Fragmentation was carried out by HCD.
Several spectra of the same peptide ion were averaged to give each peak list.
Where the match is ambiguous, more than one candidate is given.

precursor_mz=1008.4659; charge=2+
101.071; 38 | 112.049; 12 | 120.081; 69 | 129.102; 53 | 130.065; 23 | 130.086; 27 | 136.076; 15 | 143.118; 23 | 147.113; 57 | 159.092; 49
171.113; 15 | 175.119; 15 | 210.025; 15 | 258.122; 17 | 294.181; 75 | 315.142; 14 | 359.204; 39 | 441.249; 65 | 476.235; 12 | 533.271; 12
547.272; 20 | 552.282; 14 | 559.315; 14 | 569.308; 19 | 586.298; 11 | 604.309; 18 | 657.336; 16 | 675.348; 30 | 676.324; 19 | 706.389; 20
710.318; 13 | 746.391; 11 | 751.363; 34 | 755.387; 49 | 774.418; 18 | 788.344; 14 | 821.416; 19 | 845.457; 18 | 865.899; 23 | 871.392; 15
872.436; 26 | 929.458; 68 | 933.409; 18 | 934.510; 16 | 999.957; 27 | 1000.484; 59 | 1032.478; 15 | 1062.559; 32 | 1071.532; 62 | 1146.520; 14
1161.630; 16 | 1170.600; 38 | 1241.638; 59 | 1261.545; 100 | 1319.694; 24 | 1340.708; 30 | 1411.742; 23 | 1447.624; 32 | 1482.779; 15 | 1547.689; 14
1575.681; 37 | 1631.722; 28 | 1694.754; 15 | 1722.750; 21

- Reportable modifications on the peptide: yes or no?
  No, there is none to report.

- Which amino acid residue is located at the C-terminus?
  K, lysine.

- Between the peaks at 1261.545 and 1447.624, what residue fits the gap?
  The gap equals 186.079 and corresponds to tryptophan (W), which has a residue mass of 186.079.

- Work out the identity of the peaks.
  b11 (1261.55); y2 (294.18); imm. F (120.08); y3 (441.25); y1 (147.11); y1-H2O (129.10); imm. W (159.09); y5 (755.39); imm. Q (101.07); b13 (1575.68); y11^2 (751.36); b12 (1447.62); y1-NH3 (130.09); precursor-NH3^2 (999.96); y13^2 (865.90); a2 (143.12); b14 (1722.75); y4 (569.31); b8 (933.41); a14 (1694.75); b9 (1032.48); b2 (171.11); WQ internal (315.14); b10 (1146.52); a13 (1547.69); b13^2 (788.34); y4-NH3 (552.28)

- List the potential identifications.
  GIDNDFRDVNDWQFFK
Probability: 0.99
Alternative assignments: -

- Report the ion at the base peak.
  The signal at m/z 1261.545 is annotated b11: the first 11 residues (GIDNDFRDVND), charge 1+.